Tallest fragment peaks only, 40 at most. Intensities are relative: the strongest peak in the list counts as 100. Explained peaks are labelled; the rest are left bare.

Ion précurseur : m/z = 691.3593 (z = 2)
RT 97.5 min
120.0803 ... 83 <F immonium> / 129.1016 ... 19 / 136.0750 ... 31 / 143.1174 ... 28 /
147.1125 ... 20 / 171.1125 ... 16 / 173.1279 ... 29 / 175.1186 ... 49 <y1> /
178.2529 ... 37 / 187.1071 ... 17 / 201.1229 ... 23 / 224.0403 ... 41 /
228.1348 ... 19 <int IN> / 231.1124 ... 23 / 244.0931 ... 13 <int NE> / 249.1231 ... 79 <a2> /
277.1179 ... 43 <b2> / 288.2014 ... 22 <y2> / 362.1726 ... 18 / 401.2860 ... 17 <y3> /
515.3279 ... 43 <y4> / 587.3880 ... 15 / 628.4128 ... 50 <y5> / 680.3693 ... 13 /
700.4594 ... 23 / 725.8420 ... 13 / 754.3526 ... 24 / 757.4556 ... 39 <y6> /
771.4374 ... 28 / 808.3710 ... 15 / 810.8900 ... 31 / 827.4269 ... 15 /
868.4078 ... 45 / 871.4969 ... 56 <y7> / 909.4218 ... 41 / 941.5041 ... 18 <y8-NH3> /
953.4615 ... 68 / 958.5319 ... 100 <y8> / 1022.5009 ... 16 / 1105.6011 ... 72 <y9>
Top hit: EFFSNEINIIR
Conf.: confident
Modified residues: none; Calculated mass: 1380.7038 Da; Mass error: +0.2 ppm; Share of listed intensity explained: 52%; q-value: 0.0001; Residues the ladder does not order: E1-F2

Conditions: Sample details: organism: Saccharomyces cerevisiae. Digestion was done with trypsin. Fragmentation was carried out by HCD.